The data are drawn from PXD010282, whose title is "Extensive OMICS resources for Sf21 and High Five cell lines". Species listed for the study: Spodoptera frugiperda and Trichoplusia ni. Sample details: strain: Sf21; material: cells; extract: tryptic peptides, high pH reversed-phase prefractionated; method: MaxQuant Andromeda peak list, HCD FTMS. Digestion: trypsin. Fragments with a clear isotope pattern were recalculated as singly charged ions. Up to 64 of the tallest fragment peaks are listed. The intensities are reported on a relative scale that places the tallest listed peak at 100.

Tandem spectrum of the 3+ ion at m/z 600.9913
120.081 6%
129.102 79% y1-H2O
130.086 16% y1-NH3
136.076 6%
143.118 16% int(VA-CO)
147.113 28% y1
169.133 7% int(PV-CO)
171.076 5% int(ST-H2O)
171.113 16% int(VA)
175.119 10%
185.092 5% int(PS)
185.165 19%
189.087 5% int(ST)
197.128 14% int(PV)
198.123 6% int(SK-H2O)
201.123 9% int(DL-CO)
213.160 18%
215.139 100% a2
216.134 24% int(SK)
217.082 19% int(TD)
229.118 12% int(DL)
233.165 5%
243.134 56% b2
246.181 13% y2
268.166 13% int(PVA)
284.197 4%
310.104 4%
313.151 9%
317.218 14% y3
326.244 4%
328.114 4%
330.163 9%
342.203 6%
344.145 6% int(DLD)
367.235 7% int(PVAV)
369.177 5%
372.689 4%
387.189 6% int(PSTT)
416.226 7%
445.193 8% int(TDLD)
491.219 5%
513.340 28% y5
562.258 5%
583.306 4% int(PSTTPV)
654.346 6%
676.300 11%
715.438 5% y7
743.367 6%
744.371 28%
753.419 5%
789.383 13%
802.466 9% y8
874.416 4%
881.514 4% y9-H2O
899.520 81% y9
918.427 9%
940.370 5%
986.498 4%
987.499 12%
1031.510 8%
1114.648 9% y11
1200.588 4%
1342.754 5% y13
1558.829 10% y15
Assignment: LETDLDSKPSTTPVAVK, 99%
Modifications: none; Calculated mass: 1799.9517 Da; Bonds covered: 10 of 16; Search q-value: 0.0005; Order not fixed by the main ion series: L1-E2, T3-D4, L5-D6, S7-K8, P13-V14